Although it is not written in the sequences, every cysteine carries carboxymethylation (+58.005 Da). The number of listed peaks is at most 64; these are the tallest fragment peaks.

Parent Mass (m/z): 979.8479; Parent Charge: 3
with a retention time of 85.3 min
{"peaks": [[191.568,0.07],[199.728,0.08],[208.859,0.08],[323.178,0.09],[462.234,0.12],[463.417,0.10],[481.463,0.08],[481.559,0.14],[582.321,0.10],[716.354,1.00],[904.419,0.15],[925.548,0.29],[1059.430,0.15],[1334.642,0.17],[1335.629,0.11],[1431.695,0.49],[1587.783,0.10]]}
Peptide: VITLEQQLPVSANLPPGYLNVNDAESR
Match probability: 0.60
Competing matches: none
Neutral mass: 2936.522 Da
Fragment annotation:
y4+	462.234
y13++	716.354
y8+	904.419
b8+	925.548
y12+	1334.642
y13+	1431.695

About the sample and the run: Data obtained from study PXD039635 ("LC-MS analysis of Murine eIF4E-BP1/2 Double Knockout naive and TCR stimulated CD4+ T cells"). This sample is of Mus musculus origin. Recorded for this sample: material: CD4+ T cells. The digestion used trypsin. MS used: Orbitrap Fusion.